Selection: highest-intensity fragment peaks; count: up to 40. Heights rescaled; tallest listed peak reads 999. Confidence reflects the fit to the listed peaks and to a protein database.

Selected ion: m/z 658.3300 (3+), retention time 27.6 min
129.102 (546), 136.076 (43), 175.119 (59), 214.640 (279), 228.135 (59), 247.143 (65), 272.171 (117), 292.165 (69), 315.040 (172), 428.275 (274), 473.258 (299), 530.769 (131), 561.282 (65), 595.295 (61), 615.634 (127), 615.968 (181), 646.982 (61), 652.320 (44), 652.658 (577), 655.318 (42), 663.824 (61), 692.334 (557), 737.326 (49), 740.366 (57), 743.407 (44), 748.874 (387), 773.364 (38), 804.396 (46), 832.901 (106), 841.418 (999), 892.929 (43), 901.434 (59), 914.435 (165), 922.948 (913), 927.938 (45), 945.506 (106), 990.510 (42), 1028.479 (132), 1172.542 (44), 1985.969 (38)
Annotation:
ion	m/z
imm. Y	136.08
y1	175.12
y3++	214.64
y2	272.17
b2	292.17
y3	428.28
y8++	473.26
y9++	530.77
y15+++	561.28
y10++	595.30
y16+++	615.63
y16+++ iso1	615.97
precursor-NH3+++	652.66
y11++	663.82
y12++	692.33
y13-NH3++	740.37
y13++	748.87
b14++	773.36
y14-NH3++	804.40
y15-NH3++	832.90
y15++	841.42
y16-NH3++	914.44
y16++	922.95
y8	945.51
b9	1028.48
Best hit: KYGQLGHEDTTSLDRPR
Probability correct: 0.90
Alternative assignments: none close
Calculated monoisotopic mass: 1971.9763 Da; Share of listed intensity explained: 81%; Cleavages seen: 11 of 16; From protein: RCC1 domain-containing protein 1 (RCCD1, A6NED2); Taxon: Homo sapiens; Measured neutral mass: 1971.968 Da; Order taken from the database: G3-Q4, T10-D14

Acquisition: The analysed material came from Homo sapiens. These are HCD spectra.